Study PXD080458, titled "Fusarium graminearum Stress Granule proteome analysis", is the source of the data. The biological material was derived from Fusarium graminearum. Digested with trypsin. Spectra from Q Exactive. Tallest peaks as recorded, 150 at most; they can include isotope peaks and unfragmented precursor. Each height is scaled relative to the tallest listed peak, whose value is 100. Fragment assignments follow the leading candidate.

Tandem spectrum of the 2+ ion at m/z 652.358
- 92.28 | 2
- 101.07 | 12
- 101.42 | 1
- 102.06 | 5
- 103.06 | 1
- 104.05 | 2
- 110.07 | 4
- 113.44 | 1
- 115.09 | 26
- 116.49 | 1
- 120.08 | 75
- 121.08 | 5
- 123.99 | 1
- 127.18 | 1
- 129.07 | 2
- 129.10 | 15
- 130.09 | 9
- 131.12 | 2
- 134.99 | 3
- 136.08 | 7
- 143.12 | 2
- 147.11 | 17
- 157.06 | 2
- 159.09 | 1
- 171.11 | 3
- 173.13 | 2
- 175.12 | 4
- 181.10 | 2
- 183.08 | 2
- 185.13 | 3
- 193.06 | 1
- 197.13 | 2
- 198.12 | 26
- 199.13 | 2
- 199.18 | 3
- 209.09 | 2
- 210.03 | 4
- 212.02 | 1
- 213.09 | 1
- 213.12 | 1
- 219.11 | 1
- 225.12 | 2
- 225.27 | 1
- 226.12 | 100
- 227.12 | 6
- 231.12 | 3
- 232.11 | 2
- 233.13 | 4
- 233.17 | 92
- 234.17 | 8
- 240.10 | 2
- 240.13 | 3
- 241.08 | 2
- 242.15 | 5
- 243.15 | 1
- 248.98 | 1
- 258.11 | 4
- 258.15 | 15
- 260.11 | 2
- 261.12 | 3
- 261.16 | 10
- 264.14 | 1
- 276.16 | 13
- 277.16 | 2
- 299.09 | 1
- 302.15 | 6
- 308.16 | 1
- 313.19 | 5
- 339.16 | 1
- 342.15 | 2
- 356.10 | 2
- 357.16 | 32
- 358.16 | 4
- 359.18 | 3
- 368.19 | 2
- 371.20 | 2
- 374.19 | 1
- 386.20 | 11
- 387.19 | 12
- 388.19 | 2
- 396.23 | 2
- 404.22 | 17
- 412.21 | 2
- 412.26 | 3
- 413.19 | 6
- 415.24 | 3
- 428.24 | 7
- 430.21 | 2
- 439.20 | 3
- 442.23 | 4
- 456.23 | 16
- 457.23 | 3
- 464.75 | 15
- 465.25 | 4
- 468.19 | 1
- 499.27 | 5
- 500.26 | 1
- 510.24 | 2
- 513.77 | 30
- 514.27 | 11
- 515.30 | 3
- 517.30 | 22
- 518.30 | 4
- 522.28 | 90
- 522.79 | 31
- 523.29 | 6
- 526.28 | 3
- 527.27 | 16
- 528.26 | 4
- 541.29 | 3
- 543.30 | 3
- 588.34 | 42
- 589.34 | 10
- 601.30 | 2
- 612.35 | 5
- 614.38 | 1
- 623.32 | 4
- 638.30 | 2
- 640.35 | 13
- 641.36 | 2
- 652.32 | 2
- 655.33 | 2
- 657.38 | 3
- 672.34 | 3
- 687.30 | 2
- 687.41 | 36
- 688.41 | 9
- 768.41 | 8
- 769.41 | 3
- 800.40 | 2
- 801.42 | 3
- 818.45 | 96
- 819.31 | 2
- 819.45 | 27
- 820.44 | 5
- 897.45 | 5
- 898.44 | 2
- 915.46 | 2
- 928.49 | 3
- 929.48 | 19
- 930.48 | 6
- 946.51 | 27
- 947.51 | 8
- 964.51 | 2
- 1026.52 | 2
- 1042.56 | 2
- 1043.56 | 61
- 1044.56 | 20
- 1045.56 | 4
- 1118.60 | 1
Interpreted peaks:
- y1 +K, 147.11
- y2 +E, 276.16
- y3 +Q, 404.22
- y4 +L, 517.30
- y5 +A, 588.34
- y6 +V, 687.41
- y7 +M, 818.45
- y8 +Q, 946.51
- y9 +P, 1043.56
- y9^2+, 522.28
- b2 +FI, 261.16
- y1-H2O, 129.10
- y1-NH3, 130.09
- y2-H2O, 258.15
- y3-H2O, 386.20
- y3-NH3, 387.19
- y7-NH3, 801.42
- y8-H2O, 928.49
- y8-NH3, 929.48
- y8-H2O^2+, 464.75
- y9-NH3, 1026.52
- y9-NH3^2+, 513.77
- b2-H2O, 243.15
- a2, 233.17
- int VA-CO, 143.12
- int VA, 171.11
- int AL, 185.13
- int PQ-CO, 198.12
- int PQ, 226.12
- int MV, 231.12
- int QM-CO, 232.11
- int QE-H2O, 240.10
- int LQ, 242.15
- int QE, 258.11
- int QM, 260.11
- int MVA, 302.15
- int ALQ, 313.19
- int PQM, 357.16
- int QMV, 359.18
- int LQE, 371.20
- int VALQ, 412.26
- int MVAL, 415.24
- int QMVA, 430.21
- int ALQE, 442.23
- int PQMV, 456.23
- int PQMVA, 527.27
- int PQMVAL, 640.35
- immonium Q, 101.07
- immonium E, 102.06
- immonium M, 104.05
- immonium F, 120.08
- immonium F 13C, 121.08
- int PQ-CO 13C, 199.13
- int PQ 13C, 227.12
- a2 13C, 234.17
- y2 13C, 277.16
- int PQM 13C, 358.16
- y3-NH3 13C, 388.19
- int PQMV 13C, 457.23
- y8-H2O^2+ 13C, 465.25
- y9-NH3^2+ 13C, 514.27
- y4 13C, 518.30
- y9^2+ 13C, 522.79
- y9^2+ 13C2, 523.29
- y5 13C, 589.34
- int PQMVAL 13C, 641.36
- y6 13C, 688.41
- y7 13C, 819.45
- y7 13C2, 820.44
- y8-NH3 13C, 930.48
- y8 13C, 947.51
- y9 13C, 1044.56
- y9 13C2, 1045.56
Candidates:
1. FIPQMVALQEK	99%
Chemical formula: C60H98N14O16S | Theoretical neutral mass: 1302.7006 Da | Matched intensity: 85% | Cleavages seen: 9 of 10